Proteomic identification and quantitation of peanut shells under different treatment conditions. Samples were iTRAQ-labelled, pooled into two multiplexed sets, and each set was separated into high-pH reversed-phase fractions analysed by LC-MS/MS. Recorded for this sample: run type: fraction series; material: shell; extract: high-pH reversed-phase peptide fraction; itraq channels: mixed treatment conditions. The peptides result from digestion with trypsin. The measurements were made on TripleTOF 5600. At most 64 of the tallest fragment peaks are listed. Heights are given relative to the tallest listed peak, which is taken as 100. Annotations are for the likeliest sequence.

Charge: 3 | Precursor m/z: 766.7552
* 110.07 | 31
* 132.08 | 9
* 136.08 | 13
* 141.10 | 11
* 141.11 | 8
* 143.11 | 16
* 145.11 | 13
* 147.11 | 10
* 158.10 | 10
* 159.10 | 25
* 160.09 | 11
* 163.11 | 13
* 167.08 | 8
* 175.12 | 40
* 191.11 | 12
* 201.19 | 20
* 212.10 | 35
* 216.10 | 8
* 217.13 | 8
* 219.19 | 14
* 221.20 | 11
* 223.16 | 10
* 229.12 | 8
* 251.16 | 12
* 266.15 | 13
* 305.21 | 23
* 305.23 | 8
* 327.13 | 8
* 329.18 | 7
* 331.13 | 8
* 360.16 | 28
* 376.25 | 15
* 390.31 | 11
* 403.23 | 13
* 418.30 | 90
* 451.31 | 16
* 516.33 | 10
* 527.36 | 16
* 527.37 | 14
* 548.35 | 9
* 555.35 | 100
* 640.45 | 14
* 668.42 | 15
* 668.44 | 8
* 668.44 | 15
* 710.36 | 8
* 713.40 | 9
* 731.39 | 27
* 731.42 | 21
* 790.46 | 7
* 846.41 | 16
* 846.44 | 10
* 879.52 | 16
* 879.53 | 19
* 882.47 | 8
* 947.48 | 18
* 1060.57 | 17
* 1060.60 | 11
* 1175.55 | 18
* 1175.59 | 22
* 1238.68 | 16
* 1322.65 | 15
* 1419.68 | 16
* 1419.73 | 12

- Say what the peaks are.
  imm(H): 110.07
int PN: 212.10
tag ion: 305.21
int SQI: 329.18
int PFD: 360.16
a1: 390.31
y3: 403.23
b1: 418.30
a2: 527.36
b2: 555.35
a3: 640.45
b3: 668.44
y12^2: 710.36
y6-18: 713.40
y6: 731.39
y7: 846.44
b5: 879.53
y8: 947.48
y9: 1060.57
y10: 1175.59
b8: 1238.68
y11: 1322.65
y12: 1419.73

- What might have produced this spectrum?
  {"(itraq8)-IHLPNPFDLTDSQILDR": "very high, 99%"}

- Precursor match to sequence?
  The theoretical value, m/z 766.7514, yields a relative error of +5.0 ppm.

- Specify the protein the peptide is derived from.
  Protein SIEVE ELEMENT OCCLUSION B (Ahy_B09g097958, A0A444XQ91), residues 72 to 88; number of other genes with the same peptide: 1.

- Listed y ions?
  y3, y6, y7, y8, y9, y10, y11 and y12.

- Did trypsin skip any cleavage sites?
  Zero missed sites.